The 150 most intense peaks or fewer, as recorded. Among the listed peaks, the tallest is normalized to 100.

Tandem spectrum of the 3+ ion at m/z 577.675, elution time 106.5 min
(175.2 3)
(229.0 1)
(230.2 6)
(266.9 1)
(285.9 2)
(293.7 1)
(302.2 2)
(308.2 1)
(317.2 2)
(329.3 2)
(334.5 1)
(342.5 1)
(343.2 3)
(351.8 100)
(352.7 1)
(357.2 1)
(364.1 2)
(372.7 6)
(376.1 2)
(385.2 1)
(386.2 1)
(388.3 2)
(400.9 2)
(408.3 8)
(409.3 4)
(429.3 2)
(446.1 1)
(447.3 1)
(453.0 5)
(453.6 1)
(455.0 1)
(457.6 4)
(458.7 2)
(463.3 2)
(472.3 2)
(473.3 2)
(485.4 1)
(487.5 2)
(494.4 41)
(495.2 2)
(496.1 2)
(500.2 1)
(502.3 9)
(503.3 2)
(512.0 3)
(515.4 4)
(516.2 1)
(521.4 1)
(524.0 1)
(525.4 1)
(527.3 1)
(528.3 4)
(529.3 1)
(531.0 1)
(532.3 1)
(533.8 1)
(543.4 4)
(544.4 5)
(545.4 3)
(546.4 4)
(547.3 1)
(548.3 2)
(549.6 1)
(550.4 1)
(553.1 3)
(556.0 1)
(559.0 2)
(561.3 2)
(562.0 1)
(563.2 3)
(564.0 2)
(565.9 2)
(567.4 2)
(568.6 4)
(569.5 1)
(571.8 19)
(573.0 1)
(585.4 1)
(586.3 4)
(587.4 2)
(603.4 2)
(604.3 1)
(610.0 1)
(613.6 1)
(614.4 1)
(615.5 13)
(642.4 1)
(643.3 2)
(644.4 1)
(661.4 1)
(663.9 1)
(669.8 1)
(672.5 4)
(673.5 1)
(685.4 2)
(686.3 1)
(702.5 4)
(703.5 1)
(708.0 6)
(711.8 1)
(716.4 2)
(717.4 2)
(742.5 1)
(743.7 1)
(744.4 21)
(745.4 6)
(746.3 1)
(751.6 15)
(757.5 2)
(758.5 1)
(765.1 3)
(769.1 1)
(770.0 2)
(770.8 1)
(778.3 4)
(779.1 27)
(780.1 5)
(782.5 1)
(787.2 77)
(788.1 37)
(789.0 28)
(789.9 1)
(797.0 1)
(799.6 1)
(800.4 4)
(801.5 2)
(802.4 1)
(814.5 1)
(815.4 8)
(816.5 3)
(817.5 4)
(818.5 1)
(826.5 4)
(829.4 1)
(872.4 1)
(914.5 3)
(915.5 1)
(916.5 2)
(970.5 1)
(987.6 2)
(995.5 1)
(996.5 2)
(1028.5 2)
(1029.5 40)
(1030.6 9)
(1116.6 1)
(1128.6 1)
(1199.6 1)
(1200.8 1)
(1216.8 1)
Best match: [TMT6plex]-SANIEAVDVAK[TMT6plex]R, 0.99
Theoretical neutral mass: 1730.0092 Da | Intensity explained: 49% | Bond coverage: 10 of 11 | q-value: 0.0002 | Neutral mass: 1730.003 Da | Residues whose order the peaks leave open: A10-K11
Annotated peaks: y1 = 175.2, y3²⁺ = 302.2, y4²⁺ = 351.8, b2 = 388.3, b6²⁺ = 408.3, y7²⁺ = 494.4, b3 = 502.3, b3 iso1 = 503.3, y8²⁺ = 559.0, prec-H2O³⁺ = 571.8, y3 = 603.4, y3 iso1 = 604.3, y9²⁺ or b4 = 615.5, y10²⁺ = 672.5, y4 = 702.5, y4 iso1 = 703.5, y11²⁺ = 708.0, a5 = 716.4, b5 = 744.4, b5 iso1 = 745.4, b11²⁺ = 779.1, y5-NH3 = 800.4, y5-NH3 iso1 = 801.5, b6 = 815.4, b6 iso1 = 816.5, y5 = 817.5, y5 iso1 = 818.5, b7 = 914.5, b7 iso1 = 915.5, y7 = 987.6, b8 = 1029.5, b8 iso1 = 1030.6

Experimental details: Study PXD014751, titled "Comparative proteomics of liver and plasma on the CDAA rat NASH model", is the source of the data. Sample from Rattus norvegicus. Experimental condition: strain: Han Wistar (RjHan:WI); time: 12 weeks on diet; diet: CDAA and CSAA animals mixed in one TMT plex. The digestion used trypsin. How were the spectra acquired? On Orbitrap Fusion Lumos, using CID. Expect fragment mass errors of up to 0.5 m/z.